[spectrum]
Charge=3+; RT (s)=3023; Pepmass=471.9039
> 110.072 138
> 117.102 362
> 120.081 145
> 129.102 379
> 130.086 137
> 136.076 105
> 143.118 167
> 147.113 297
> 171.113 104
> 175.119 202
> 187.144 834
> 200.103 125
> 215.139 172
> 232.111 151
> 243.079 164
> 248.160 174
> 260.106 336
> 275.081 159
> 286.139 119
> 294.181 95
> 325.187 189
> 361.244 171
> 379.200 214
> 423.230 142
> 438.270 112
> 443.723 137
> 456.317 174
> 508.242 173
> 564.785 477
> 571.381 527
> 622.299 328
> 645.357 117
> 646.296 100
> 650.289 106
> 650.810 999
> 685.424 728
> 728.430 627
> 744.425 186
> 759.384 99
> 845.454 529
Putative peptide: LGDLEEAPERER - high
PTMs: none | Formula: C58H96N18O23 | Error: +0.2 ppm | Intensity explained: 28% | Stretches of unproven order: A7-E11
Peak assignments: 650.810 y11²⁺, 564.785 y9²⁺, 622.299 y10²⁺, 379.200 y6²⁺, 175.119 y1, 508.242 y8²⁺, 143.118 a2, 443.723 y7²⁺, 286.139 b3, 171.113 b2

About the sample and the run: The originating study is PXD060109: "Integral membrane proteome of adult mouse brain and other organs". Species: Mus musculus. Sample details: genotype: wild type; material: forebrain; extract: integral membrane fraction (carbonate-extracted); time: adult. The digest was prepared with trypsin.